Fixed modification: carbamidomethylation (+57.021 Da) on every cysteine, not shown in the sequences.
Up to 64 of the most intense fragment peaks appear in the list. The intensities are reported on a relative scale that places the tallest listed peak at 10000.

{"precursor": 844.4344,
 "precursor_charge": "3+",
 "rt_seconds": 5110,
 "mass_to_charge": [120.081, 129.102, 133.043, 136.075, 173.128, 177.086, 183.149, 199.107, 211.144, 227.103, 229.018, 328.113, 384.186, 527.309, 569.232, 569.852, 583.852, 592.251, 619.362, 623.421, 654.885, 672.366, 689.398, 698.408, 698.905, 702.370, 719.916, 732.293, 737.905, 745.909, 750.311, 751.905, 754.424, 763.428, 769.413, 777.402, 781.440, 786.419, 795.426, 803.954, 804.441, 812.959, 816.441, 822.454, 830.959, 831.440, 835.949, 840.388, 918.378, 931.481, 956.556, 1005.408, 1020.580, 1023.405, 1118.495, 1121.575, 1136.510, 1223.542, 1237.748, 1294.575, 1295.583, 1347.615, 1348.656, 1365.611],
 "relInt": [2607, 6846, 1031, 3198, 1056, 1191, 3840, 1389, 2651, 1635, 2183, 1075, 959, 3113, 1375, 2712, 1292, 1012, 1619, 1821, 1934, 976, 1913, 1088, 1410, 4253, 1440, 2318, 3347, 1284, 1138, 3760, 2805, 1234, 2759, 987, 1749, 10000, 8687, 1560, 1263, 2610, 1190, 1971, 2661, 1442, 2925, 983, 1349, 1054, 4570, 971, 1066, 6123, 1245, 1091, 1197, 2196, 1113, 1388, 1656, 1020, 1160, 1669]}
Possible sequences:
1) KKGPLVFGEPIAASLGTDGTHYWS | fairly high
Chemical formula: C117H175N29O34 | Calculated monoisotopic mass: 2530.2856 Da | Precursor error: -1.7 ppm | Cleavages seen: 11 of 23 | From protein: Dihydropyrimidinase-related protein 1 (CRMP1, Q14194) | Protein positions: 269-292 | Organism: Homo sapiens | Precursor neutral mass: 2530.281 Da | Residues the ladder does not order: G3-V6, F7-E9, G16-D18, G19-T20, H21-S24
What each peak is: {"y4": 592.25, "y6": 750.31, "y9": 1023.41, "y10": 1136.51, "y11": 1223.54, "y12": 1294.58, "y13": 1365.61, "b2++": 129.10, "b6": 623.42, "b9": 956.56, "b10++": 527.31, "b11++": 583.85, "b12": 1237.75, "b12++": 619.36, "b13++": 654.89, "b14++": 698.41, "y9-H2O": 1005.41, "y10-H2O": 1118.50, "y13-H2O": 1347.62, "b14-H2O++": 689.40, "Imm-F": 120.08, "Imm-Y": 136.08, "b14++ isotope": 698.91, "y12 isotope": 1295.58}

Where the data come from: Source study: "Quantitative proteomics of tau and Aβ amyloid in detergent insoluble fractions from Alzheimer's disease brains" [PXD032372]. This one is from Homo sapiens. Recorded for this sample: material: frontal cortex; clinical group: Alzheimer's disease. enzyme=Lys-N. Data were collected with HCD fragmentation on Orbitrap Eclipse.